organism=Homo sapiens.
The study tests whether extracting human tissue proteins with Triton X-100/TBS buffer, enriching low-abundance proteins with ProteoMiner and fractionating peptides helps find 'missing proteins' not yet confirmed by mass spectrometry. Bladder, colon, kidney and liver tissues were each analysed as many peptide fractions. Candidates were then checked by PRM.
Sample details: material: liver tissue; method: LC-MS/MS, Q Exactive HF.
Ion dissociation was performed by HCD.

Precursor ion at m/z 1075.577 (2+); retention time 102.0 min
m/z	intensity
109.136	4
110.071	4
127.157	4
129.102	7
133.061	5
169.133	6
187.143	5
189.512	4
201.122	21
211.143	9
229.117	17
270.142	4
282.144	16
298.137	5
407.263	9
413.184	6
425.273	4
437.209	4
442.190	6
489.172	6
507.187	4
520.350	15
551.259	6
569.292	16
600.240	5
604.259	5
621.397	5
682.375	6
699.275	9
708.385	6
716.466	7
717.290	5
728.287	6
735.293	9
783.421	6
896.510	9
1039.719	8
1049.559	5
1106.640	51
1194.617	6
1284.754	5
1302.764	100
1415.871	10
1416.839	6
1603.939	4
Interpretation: N(+0.98)ISSGSGMLPVPLLTIYSATK (confidence 99%)
PTMs: deamidation on N1; Formula: C96H160N22O31S; Backbone bonds with an ion: 10 of 20; Protein's organism: Homo sapiens; Residues the ladder does not order: N1-I2, S3-S6, P10-V11, P12-L13, Y17-K21
Fragment matches: 569.292 is y5, 682.375 is y6, 783.421 is y7, 896.510 is y8, 1106.640 is y10, 1302.764 is y12, 1415.871 is y13, 1603.939 is y15, 229.117 is b2, 604.259 is b7, 735.293 is b8, 129.102 is y1-H2O, 1284.754 is y12-H2O, 298.137 is b3-H2O, 442.190 is b5-H2O, 717.290 is b8-H2O, 201.122 is a2, 211.143 is int(LP), 407.263 is int(LPVP), 425.273 is int(PLLT), 520.350 is int(PVPLL), 621.397 is int(PVPLLT)